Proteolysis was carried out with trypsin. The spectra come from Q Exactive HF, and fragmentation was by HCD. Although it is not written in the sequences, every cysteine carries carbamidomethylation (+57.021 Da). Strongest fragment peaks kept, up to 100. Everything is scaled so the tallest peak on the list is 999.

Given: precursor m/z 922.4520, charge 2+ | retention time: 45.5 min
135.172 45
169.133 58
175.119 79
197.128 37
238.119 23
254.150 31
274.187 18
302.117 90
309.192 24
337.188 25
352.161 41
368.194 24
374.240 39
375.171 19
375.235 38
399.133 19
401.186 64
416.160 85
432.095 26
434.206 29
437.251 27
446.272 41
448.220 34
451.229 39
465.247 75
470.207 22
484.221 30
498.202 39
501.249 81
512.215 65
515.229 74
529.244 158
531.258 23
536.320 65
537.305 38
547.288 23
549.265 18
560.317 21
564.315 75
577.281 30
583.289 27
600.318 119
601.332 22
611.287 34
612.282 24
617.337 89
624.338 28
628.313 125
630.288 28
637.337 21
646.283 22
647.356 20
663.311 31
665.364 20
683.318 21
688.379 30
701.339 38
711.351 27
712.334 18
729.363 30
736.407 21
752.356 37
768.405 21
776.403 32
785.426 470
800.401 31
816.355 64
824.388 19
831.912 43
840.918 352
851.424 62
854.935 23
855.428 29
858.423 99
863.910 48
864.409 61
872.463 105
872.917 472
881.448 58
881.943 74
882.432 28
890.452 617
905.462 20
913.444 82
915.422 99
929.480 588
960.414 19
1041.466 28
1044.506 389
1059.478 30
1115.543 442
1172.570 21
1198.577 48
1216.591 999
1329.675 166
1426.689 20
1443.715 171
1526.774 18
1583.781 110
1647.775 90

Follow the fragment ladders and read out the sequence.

Precursor at m/z 922.4520 and 2+, hence neutral mass 1842.889 Da.

The y ions, taken from the C-terminus, build up from water plus a proton (19.018):
y1 175.119: +156.101 = R
y2 274.187: +99.068 = V
y3 375.235: +101.048 = T
y4 446.272: +71.037 = A
y5 560.317: +114.045 = N
y6 617.337: +57.020 = G
y7 688.379: +71.042 = A
y8 785.426: +97.047 = P
y9 872.463: +87.037 = S
y10 929.480: +57.017 = G
y11 1044.506: +115.026 = D
y12 1115.543: +71.037 = A
y13 1216.591: +101.048 = T
y14 1329.675: +113.084 = L/I
y15 1443.715: +114.040 = N
y17 1647.775: +204.060 = tentatively G + M(+15.99), order unknown
Last y -> MH+ (whole peptide): 196.12 = tentatively P + V, order unknown

b series, N-terminal end first, starting from the mass of a proton (1.007):
b2 197.128: +196.121 = tentatively P + V, order unknown
b3 254.150: +57.022 = G
b4 401.186: +147.036 = M(+15.99)
b5 515.229: +114.043 = N
b6 628.313: +113.084 = L/I
b7 729.363: +101.050 = T
b8 800.401: +71.038 = A
b9 915.422: +115.021 = D
b11 1059.478: +144.056 = tentatively G + S, order unknown

These singly charged ions give only part of the sequence: (196.121 Da)GM(+15.99)NLTADGSPAGNATVR. Each L may be isoleucine.

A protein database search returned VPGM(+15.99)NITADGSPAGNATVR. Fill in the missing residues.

- VP: calculated 196.121, observed 196.121
The peptide's calculated mass is 1842.889 Da.

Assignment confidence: 99%
Peak assignments:
169.133	a2
175.119	y1
197.128	b2
254.150	b3
274.187	y2
302.117	PGM(+15.99) internal
337.188	b4-CH4SO
375.171	M(+15.99)NI internal
375.235	y3
401.186	b4
416.160	PGM(+15.99)N internal
446.272	y4
451.229	b5-CH4SO
465.247	y10(2+)
498.202	b5-NH3
515.229	b5
529.244	PGM(+15.99)NI internal
549.265	y12-H2O(2+)
560.317	y5
564.315	b6-CH4SO
600.318	a6
611.287	b6-NH3
617.337	y6
628.313	b6
630.288	PGM(+15.99)NIT internal
665.364	b7-CH4SO
688.379	y7
711.351	b7-H2O
712.334	b7-NH3
729.363	b7
768.405	y8-NH3
785.426	y8
800.401	b8
824.388	y17(2+)
840.918	y18-CH4SO(2+)
851.424	b9-CH4SO
855.428	y9-NH3
863.910	y18-H2O(2+)
864.409	y18-NH3(2+)
872.463	y9
872.917	y18(2+)
890.452	p-CH4SO(2+)
913.444	p-H2O(2+)
915.422	b9
929.480	y10
1041.466	b11-H2O
1044.506	y11
1059.478	b11
1115.543	y12
1198.577	y13-H2O
1216.591	y13
1329.675	y14
1426.689	y15-NH3
1443.715	y15
1583.781	y17-CH4SO
1647.775	y17